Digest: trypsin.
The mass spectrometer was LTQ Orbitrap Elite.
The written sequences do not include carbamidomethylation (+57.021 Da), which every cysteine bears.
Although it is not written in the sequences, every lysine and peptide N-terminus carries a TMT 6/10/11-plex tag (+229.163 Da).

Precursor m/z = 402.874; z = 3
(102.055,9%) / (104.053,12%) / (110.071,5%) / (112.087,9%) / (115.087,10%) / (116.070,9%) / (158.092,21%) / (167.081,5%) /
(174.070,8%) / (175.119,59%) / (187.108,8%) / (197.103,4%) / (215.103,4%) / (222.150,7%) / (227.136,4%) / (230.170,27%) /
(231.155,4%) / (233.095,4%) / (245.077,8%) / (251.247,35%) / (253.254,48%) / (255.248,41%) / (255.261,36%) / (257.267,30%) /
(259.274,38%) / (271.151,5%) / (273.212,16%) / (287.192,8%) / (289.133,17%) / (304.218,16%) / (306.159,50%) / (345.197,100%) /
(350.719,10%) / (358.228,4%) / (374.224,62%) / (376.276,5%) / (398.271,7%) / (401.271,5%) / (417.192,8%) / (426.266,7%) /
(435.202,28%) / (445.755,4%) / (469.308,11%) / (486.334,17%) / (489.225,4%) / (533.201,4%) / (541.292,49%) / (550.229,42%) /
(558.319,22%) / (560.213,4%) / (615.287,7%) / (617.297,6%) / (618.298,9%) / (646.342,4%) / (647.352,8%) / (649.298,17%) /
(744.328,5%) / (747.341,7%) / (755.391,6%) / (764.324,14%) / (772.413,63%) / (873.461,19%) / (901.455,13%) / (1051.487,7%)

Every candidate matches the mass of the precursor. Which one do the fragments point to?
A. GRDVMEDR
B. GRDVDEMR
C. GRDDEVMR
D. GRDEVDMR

The answer is B, GRDVDEMR. Count the b and y ions that match: 7 for A, 11 for B, 8 for C and 8 for D.

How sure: secure
Annotated peaks: 102.055 (immonium E) | 104.053 (immonium M) | 112.087 (immonium R-NH3) | 158.092 (y1-NH3+) | 175.119 (y1+) | 222.150 (b2++) | 230.170 (cleaved tag) | 271.151 (b3-NH3++) | 287.192 (b1+) | 289.133 (y2-NH3+) | 306.159 (y2+) | 417.192 (y3-H2O+) | 426.266 (b2-NH3+) | 435.202 (y3+) | 533.201 (y4-NH3+) | 541.292 (b3-NH3+) | 550.229 (y4+) | 558.319 (b3+) | 649.298 (y5+) | 755.391 (b5-NH3+) | 764.324 (y6+) | 772.413 (b5+) | 873.461 (a6+) | 901.455 (b6+)